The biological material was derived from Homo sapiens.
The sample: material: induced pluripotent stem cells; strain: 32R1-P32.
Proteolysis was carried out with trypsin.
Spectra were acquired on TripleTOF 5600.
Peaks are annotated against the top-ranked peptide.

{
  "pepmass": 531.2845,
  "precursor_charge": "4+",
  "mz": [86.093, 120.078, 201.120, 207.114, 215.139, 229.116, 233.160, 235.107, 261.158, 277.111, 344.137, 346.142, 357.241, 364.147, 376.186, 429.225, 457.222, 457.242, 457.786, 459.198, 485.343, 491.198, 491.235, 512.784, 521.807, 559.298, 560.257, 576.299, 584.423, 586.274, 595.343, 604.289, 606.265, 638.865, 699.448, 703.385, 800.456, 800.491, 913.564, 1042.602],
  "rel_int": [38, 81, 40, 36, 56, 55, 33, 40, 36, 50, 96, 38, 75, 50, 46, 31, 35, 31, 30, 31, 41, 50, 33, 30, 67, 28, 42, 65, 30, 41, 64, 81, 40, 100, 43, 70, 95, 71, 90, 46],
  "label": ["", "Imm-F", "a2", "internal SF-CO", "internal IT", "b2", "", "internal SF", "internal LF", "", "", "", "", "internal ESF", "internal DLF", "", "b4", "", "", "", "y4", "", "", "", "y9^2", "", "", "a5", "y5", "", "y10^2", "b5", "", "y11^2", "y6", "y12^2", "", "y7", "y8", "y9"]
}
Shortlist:
1) LDDLFLESFEITDVKPLK, 99%
PTMs: none | Theoretical neutral mass: 2121.1245 Da | Precursor mass error: -7.4 ppm | Share of listed intensity explained: 61% | Bond coverage: 12 of 17 | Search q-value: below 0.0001 | Source protein: RNA-binding protein PNO1 (PNO1, Q9NRX1) | Protein positions: 155-172 | Observed mass: 2121.109 Da | Residues whose order the peaks leave open: L1-D2, D3-L4, K15-K18